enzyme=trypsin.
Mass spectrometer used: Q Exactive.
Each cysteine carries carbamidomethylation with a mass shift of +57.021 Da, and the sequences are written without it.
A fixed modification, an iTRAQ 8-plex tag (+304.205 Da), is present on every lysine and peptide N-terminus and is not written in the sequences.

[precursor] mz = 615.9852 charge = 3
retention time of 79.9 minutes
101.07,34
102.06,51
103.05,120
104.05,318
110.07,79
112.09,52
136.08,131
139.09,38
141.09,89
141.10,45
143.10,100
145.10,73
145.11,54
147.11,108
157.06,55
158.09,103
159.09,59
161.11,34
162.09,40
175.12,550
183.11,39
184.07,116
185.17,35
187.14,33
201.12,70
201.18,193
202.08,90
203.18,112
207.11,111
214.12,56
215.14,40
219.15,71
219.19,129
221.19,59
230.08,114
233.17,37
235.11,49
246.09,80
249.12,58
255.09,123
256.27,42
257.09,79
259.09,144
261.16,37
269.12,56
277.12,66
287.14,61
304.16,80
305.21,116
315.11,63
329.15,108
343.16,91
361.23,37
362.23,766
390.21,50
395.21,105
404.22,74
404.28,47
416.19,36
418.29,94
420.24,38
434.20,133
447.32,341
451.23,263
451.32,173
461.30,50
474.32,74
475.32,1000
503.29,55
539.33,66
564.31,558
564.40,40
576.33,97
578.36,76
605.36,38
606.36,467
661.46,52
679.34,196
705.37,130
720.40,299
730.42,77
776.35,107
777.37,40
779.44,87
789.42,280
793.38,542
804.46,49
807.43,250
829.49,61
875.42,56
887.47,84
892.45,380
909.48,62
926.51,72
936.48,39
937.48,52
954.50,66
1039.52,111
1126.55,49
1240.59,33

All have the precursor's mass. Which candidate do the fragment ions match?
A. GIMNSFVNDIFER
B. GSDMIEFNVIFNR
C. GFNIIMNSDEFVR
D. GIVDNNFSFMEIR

Choose A, GIMNSFVNDIFER. How many b and y ions does each candidate match? 16 for A, 3 for B, 2 for C and 3 for D.

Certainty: 0.99
Fragment annotation: 102.06 is immonium E, 104.05 is immonium M, 112.09 is immonium R-NH3, 158.09 is y1-NH3, 175.12 is y1, 184.07 is internal NS-H2O, 202.08 is internal NS, 207.11 is internal SF-CO, 214.12 is internal VN, 230.08 is internal ND, 233.17 is internal IF-CO, 235.11 is internal SF, 246.09 is internal MN, 249.12 is internal FE-CO, 261.16 is internal IF, 277.12 is internal FE, 287.14 is y2-NH3, 304.16 is y2, 305.21 is cleaved tag, 329.15 is internal VND, 343.16 is internal NDI, 362.23 is b1, 434.20 is y3-NH3, 447.32 is a2, 451.23 is y3, 475.32 is b2, 564.31 is y4, 578.36 is a3, 606.36 is b3, 679.34 is y5, 720.40 is b4, 776.35 is y6-NH3, 779.44 is a5, 789.42 is b5-H2O, 793.38 is y6, 807.43 is b5, 875.42 is y7-NH3, 892.45 is y7, 926.51 is a6, 936.48 is b6-H2O, 937.48 is b6-NH3, 954.50 is b6, 1039.52 is y8, 1126.55 is y9, 1240.59 is y10